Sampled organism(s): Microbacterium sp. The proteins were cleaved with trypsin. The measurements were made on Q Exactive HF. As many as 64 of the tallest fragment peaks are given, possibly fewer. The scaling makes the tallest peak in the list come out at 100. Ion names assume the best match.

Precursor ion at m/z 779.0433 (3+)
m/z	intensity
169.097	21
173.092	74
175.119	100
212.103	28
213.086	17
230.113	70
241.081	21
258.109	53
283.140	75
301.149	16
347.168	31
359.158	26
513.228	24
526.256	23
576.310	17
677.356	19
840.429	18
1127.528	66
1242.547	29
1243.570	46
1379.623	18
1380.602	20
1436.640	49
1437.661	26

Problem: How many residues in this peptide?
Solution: Residues: 22.

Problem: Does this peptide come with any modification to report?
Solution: Modifications to report: none.

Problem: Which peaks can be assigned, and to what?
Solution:
mz,ion
175.119,y1+
347.168,y3+
576.310,y5+
677.356,y6+
840.429,y7+
1127.528,y10+
1242.547,y11+
1379.623,y12+
1436.640,y13+
173.092,b2+
301.149,b3+
283.140,b3-H2O+
513.228,b5-H2O+
212.103,TQ-H2O internal
230.113,TQ internal
258.109,QE internal
359.158,TQE internal

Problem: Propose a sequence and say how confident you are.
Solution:
1) ATQETIAALGHDTGEYTTKGDR (prob. 99%)

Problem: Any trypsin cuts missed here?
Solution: 1 left uncut: after K19.